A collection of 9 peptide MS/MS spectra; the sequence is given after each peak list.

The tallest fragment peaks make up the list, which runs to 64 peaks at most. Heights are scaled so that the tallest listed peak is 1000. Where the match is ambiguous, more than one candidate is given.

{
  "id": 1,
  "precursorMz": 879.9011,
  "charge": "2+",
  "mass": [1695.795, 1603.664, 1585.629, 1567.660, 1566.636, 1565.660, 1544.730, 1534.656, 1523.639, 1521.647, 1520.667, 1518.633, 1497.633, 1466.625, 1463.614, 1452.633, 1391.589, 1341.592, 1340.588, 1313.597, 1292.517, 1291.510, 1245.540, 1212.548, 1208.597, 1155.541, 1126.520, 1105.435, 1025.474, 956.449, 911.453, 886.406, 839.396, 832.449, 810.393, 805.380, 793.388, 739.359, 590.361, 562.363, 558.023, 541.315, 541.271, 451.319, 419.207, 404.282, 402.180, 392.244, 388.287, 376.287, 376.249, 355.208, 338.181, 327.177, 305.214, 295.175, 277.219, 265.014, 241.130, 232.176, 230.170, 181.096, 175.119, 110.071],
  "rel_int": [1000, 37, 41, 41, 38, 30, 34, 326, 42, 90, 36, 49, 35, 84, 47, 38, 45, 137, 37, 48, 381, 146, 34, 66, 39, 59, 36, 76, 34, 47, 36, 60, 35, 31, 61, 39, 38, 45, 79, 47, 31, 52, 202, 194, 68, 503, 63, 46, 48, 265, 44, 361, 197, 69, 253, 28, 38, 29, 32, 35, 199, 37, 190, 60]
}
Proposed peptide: [+304.2071]-VWC[+45.9877]ATNEGEPM[+15.9949]R [fairly confident]
Peak assignments: [(404.28, "b1"), (355.21, "y3-CH4SO"), (376.29, "a1"), (305.21, "whole tag"), (541.27, "y5-CH4SO"), (175.12, "y1"), (1291.51, "y11-CH4SO"), (590.36, "b2"), (1105.44, "y10-CH4SO"), (419.21, "y3"), (402.18, "y3-NH3"), (810.39, "b4"), (562.36, "a2"), (739.36, "b3"), (1567.66, "b11-NH3"), (1340.59, "b9")]

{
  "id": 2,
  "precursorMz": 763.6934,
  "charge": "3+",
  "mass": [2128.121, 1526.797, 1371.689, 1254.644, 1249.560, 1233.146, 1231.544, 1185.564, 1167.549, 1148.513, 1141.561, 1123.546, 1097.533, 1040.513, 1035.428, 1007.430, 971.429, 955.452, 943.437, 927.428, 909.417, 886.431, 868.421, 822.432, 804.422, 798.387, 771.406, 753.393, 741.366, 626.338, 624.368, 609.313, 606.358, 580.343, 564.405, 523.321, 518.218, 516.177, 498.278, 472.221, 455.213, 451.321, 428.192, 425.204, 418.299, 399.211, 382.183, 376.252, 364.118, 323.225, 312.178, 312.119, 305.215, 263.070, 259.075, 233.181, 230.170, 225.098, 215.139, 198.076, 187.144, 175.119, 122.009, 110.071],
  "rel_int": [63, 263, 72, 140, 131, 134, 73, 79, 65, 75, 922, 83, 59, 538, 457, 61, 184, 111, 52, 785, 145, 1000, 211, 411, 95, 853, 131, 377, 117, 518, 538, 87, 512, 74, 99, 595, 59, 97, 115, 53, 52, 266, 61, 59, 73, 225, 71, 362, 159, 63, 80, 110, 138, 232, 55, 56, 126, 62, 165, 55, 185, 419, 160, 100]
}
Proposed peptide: [+304.2071]-AFTM[+15.9949]DC[+45.9877]ITLEGDQVSHR [fairly confident]
Peak assignments: [(886.43, "b5"), (1141.56, "y10"), (798.39, "y7"), (927.43, "y8"), (523.32, "b2"), (624.37, "b3"), (1040.51, "y9"), (626.34, "y5"), (606.36, "b3-H2O"), (1035.43, "b6"), (175.12, "y1"), (822.43, "b5-CH4SO"), (753.39, "b4-H2O"), (376.25, "b1"), (263.07, "int M[+15.9949]D"), (399.21, "y3"), (868.42, "b5-H2O"), (187.14, "int IT-CO"), (971.43, "b6-CH4SO"), (215.14, "int IT"), (364.12, "int TM[+15.9949]D"), (909.42, "y8-H2O"), (1254.64, "y11"), (305.22, "whole tag"), (771.41, "b4"), (1249.56, "b8"), (741.37, "y6"), (498.28, "y4"), (110.07, "H immonium"), (609.31, "y5-NH3"), (1123.55, "y10-H2O"), (312.18, "y2"), (1185.56, "b8-CH4SO"), (1148.51, "b7"), (1231.54, "b8-H2O"), (382.18, "y3-NH3"), (225.10, "int SH"), (1007.43, "a6"), (455.21, "y8-H2O++")]

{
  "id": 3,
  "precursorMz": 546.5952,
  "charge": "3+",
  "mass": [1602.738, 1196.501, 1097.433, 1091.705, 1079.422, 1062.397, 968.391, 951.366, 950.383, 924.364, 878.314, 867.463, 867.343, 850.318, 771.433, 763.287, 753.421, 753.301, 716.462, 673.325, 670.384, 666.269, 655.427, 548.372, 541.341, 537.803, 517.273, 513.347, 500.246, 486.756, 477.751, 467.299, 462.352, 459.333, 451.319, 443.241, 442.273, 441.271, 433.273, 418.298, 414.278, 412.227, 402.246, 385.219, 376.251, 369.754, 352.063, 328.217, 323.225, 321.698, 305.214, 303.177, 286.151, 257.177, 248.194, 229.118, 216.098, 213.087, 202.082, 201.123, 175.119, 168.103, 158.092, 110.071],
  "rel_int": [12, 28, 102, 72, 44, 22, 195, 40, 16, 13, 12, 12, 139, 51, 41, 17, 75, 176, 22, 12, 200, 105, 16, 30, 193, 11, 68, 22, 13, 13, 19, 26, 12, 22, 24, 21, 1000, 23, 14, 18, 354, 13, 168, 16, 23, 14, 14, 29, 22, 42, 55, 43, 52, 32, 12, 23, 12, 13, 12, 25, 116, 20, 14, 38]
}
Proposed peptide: [+304.2071]-HVETNSC[+45.9877]DVQR [fairly confident]
Peak assignments: [(442.27, "b1"), (414.28, "a1"), (670.38, "b3"), (968.39, "y8"), (541.34, "b2"), (753.30, "y6"), (402.25, "y3"), (867.34, "y7"), (175.12, "y1"), (666.27, "y5"), (1097.43, "y9"), (753.42, "b4-H2O"), (517.27, "y4"), (305.21, "whole tag"), (286.15, "y2-NH3"), (850.32, "y7-NH3"), (1079.42, "y9-H2O"), (303.18, "y2"), (771.43, "b4"), (951.37, "y8-NH3"), (110.07, "H immonium"), (1196.50, "y10"), (201.12, "int VE-CO"), (229.12, "int VE"), (513.35, "a2"), (443.24, "b5++"), (477.75, "b6-H2O++"), (385.22, "y3-NH3"), (950.38, "y8-H2O"), (158.09, "y1-NH3"), (352.06, "int SC[+45.9877]D"), (500.25, "y4-NH3"), (486.76, "b6++"), (867.46, "b5-H2O"), (216.10, "int TN"), (202.08, "int NS")]

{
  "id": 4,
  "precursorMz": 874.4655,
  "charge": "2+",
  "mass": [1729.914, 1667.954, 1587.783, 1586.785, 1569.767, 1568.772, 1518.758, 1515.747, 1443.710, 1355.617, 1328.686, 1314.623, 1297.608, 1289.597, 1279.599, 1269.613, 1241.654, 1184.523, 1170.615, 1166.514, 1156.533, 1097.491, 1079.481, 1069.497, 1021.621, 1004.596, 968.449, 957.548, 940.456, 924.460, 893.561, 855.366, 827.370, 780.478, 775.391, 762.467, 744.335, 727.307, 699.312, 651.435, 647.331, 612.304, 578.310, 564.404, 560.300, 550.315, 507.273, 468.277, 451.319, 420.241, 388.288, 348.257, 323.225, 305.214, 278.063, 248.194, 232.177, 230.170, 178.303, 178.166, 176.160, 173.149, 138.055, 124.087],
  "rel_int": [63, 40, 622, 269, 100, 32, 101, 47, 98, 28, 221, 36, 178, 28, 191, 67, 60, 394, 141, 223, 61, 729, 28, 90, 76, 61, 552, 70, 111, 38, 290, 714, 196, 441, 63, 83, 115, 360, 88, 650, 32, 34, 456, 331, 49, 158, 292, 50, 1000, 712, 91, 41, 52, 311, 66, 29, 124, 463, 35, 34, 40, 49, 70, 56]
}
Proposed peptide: [+304.2071]-DSAC[+45.9877]QLESLK[+304.2071] [fairly confident]
Peak assignments: [(451.32, "y1"), (1097.49, "b7"), (855.37, "b5"), (420.24, "b1"), (651.44, "y3"), (968.45, "b6"), (578.31, "b3"), (780.48, "y4"), (1184.52, "b8"), (727.31, "b4"), (564.40, "y2"), (305.21, "whole tag"), (507.27, "b2"), (893.56, "y5"), (1166.51, "b8-H2O"), (1328.69, "y9"), (827.37, "a5"), (1279.60, "b9-H2O"), (1297.61, "b9"), (550.32, "a3"), (1170.62, "y7"), (940.46, "a6"), (1069.50, "a7"), (699.31, "a4"), (762.47, "y4-H2O"), (1021.62, "y6"), (1269.61, "a9"), (278.06, "int C[+45.9877]Q"), (1156.53, "a8"), (1004.60, "y6-NH3"), (1241.65, "y8"), (560.30, "b3-H2O"), (1079.48, "b7-H2O")]

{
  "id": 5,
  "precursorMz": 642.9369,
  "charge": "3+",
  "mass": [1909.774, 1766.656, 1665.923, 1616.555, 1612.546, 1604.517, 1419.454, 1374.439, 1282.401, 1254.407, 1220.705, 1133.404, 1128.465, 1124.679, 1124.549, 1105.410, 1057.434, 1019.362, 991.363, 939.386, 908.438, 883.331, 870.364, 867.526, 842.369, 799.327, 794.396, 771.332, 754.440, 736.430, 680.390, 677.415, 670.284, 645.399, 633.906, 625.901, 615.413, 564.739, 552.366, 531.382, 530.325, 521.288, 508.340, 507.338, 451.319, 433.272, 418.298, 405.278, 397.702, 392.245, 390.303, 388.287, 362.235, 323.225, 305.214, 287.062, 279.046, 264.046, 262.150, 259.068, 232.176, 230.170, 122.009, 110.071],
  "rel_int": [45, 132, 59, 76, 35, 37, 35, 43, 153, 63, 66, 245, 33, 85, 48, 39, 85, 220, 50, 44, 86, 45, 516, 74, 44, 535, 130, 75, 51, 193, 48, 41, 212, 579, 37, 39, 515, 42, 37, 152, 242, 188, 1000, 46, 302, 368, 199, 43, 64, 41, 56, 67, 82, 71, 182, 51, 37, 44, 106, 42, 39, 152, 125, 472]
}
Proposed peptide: [+304.2071]-SEC[+45.9877]EAC[+45.9877]NC[+45.9877]HGK[+304.2071] [fairly confident]
Peak assignments: [(508.34, "y2"), (645.40, "y3"), (799.33, "b4"), (870.36, "b5"), (110.07, "H immonium"), (451.32, "y1"), (1133.40, "b7"), (1019.36, "b6"), (670.28, "b3"), (521.29, "b2"), (305.21, "whole tag"), (1282.40, "b8"), (794.40, "y4"), (908.44, "y5"), (1057.43, "y6"), (771.33, "a4"), (397.70, "y4++"), (1254.41, "a8"), (287.06, "int C[+45.9877]H"), (991.36, "a6"), (264.05, "int C[+45.9877]N"), (842.37, "a5"), (259.07, "int C[+45.9877]H-CO"), (564.74, "y7++"), (392.25, "b1"), (1105.41, "a7"), (279.05, "int EC[+45.9877]"), (1419.45, "b9"), (1128.47, "y7")]

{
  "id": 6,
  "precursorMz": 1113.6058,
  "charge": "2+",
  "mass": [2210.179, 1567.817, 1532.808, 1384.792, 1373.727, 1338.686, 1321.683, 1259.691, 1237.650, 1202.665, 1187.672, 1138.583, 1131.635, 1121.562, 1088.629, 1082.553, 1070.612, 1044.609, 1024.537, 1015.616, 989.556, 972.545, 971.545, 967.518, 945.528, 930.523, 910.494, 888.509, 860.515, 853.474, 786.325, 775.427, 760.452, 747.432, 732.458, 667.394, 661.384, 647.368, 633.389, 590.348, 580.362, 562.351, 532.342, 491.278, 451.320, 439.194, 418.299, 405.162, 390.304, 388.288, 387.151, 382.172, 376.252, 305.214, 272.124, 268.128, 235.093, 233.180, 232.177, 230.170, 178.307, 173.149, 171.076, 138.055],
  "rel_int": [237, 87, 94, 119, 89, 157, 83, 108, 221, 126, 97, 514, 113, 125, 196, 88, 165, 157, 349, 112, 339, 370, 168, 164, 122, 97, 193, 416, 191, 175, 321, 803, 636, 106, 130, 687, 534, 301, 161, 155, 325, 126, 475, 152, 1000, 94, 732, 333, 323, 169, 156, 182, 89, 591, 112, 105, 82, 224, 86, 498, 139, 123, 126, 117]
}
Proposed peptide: (tmtpro)-LNENLTVNGGGWSEK(tmtpro) [confident]
Peak assignments: [(451.32, "y1"), (775.43, "b4"), (418.30, "b1"), (667.39, "y3"), (305.21, "whole tag"), (661.38, "b3"), (1138.58, "y8"), (532.34, "b2"), (888.51, "b5"), (1024.54, "y7"), (989.56, "b6"), (580.36, "y2"), (390.30, "a1"), (1237.65, "y9"), (1088.63, "b7"), (910.49, "y5"), (860.52, "a5"), (853.47, "y4"), (971.55, "b6-H2O"), (1070.61, "b7-H2O"), (967.52, "y6"), (633.39, "a3"), (1338.69, "y10"), (562.35, "y2-H2O"), (1202.67, "b8"), (1121.56, "y8-NH3"), (1259.69, "b9"), (747.43, "a4"), (1373.73, "b11")]

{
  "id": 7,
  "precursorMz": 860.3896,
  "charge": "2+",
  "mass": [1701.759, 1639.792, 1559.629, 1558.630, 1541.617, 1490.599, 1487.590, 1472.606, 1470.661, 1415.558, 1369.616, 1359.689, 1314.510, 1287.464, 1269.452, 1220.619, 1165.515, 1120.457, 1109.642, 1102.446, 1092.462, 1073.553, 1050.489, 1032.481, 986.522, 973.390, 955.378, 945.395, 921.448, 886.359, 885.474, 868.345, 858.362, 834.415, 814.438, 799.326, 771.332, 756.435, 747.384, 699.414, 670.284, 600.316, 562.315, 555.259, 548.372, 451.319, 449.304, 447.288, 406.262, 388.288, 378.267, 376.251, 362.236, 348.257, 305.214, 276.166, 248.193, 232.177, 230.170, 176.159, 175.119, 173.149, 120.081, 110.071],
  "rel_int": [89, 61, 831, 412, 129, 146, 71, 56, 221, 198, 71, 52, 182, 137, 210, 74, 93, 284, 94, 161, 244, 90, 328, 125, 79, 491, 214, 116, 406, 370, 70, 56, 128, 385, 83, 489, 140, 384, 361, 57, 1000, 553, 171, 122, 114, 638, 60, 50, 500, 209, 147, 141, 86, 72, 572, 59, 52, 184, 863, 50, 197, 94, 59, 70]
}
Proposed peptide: [+304.2071]-TC[+45.9877]DESSFC[+45.9877]K[+304.2071] [fairly confident]
Peak assignments: [(670.28, "b3"), (451.32, "y1"), (305.21, "whole tag"), (600.32, "y2"), (406.26, "b1"), (973.39, "b6"), (799.33, "b4"), (921.45, "y5"), (834.42, "y4"), (886.36, "b5"), (747.38, "y3"), (1050.49, "y6"), (1120.46, "b7"), (1092.46, "a7"), (955.38, "b6-H2O"), (1269.45, "b8"), (1314.51, "y8"), (1102.45, "b7-H2O"), (378.27, "a1"), (771.33, "a4"), (858.36, "a5"), (1032.48, "y6-H2O"), (555.26, "b2"), (945.40, "a6"), (1165.52, "y7"), (120.08, "F immonium"), (868.35, "b5-H2O")]

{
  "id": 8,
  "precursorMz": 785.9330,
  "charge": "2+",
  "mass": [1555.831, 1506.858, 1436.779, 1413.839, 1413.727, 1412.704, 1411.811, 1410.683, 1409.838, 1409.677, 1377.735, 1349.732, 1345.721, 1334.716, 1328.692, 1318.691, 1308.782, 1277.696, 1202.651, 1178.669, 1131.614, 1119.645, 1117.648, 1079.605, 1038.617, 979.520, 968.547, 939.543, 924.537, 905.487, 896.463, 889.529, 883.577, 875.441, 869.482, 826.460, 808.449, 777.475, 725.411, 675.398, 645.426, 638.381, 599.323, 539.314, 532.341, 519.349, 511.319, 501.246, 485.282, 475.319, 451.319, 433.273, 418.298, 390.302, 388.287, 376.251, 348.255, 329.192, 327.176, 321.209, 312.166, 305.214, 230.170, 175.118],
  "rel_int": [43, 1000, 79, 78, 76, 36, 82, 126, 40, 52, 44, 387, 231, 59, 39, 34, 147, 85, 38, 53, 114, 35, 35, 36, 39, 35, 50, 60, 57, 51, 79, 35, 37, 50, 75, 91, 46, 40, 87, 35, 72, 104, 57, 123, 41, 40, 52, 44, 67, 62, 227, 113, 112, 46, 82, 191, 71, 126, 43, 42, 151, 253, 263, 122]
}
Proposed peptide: (tmtpro)-AYVSTLM(ox)GVPGR [confident]
Peak assignments: [(305.21, "whole tag"), (376.25, "b1"), (312.17, "y3-NH3"), (329.19, "y3"), (539.31, "b2"), (175.12, "y1"), (1131.61, "y11-CH4SO"), (638.38, "b3"), (826.46, "b5"), (725.41, "b4"), (869.48, "y9-CH4SO"), (348.26, "a1"), (485.28, "y5"), (939.54, "b6"), (1178.67, "b9-CH4SO"), (511.32, "a2"), (968.55, "y10-CH4SO"), (808.45, "b5-H2O"), (1079.61, "b8-CH4SO")]

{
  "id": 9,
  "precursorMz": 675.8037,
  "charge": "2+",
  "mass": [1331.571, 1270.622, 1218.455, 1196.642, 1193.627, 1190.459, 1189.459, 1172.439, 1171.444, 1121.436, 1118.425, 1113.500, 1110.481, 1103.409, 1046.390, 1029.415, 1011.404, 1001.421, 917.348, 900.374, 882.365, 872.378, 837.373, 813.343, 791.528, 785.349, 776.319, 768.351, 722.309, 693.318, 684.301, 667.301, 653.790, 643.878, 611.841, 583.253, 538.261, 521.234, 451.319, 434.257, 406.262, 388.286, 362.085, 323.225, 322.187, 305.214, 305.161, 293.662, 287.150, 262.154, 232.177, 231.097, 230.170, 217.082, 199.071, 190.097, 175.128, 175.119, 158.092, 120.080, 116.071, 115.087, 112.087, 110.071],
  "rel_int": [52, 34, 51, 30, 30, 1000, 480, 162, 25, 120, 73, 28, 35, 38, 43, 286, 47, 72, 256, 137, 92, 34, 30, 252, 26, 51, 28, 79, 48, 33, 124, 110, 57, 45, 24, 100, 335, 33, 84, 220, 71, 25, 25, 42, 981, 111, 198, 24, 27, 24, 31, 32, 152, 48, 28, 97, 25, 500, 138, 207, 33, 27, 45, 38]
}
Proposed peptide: [+304.2071]-EC[+45.9877]TESEFR [fairly confident]
Peak assignments: [(322.19, "y2"), (175.12, "y1"), (538.26, "y4"), (1029.42, "b6"), (917.35, "y7"), (813.34, "b4"), (434.26, "b1"), (120.08, "F immonium"), (305.16, "y2-NH3"), (158.09, "y1-NH3"), (900.37, "b5"), (684.30, "b3"), (305.21, "whole tag"), (667.30, "y5"), (583.25, "b2"), (882.37, "b5-H2O"), (768.35, "y6"), (1001.42, "a6"), (406.26, "a1"), (785.35, "a4"), (217.08, "int ES"), (1011.40, "b6-H2O"), (112.09, "R-NH3 immonium"), (872.38, "a5"), (521.23, "y4-NH3"), (231.10, "int TE"), (199.07, "int ES-H2O")]

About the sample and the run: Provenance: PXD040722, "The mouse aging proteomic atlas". Sample species: Mus musculus. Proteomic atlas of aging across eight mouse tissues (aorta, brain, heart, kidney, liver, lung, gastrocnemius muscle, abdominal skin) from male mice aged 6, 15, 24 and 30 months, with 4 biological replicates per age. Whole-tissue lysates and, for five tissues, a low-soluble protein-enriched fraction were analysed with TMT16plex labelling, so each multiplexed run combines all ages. Protein digestion was performed with trypsin. The measurements were made on Orbitrap Fusion Lumos.